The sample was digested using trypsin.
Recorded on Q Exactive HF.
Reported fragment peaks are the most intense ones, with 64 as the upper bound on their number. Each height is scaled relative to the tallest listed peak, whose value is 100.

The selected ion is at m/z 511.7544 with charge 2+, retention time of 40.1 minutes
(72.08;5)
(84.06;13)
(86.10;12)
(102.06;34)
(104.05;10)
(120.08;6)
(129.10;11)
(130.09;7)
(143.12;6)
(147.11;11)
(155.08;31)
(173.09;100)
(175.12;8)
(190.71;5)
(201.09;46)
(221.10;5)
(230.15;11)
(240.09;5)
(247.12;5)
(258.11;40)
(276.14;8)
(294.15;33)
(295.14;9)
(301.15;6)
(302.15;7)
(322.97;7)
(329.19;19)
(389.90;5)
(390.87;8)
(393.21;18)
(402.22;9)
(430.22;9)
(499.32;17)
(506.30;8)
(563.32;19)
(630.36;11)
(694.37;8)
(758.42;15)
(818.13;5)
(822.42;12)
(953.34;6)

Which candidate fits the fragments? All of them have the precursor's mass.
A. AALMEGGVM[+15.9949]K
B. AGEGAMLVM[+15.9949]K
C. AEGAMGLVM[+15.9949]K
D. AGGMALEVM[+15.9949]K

Selected: C, AEGAMGLVM[+15.9949]K. Matched fragment ions of the b and y series: 3 for A, 5 for B, 9 for C and 3 for D.

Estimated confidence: near certain
Interpreted peaks: 173.09 [a2], 201.09 [b2], 258.11 [b3], 102.06 [Imm-E], 294.15 [y2], 563.32 [y5], 393.21 [y3], 499.32 [y5-CH4SO], 758.42 [y8-CH4SO], 822.42 [y8], 86.10 [Imm-L/I], 230.15 [y2-CH4SO], 129.10 [y1-H2O], 147.11 [y1], 104.05 [Imm-M], 694.37 [y6], 506.30 [y4], 276.14 [y2-H2O], 302.15 [int. MGL], 130.09 [y1-NH3], 72.08 [Imm-V], 240.09 [b3-H2O]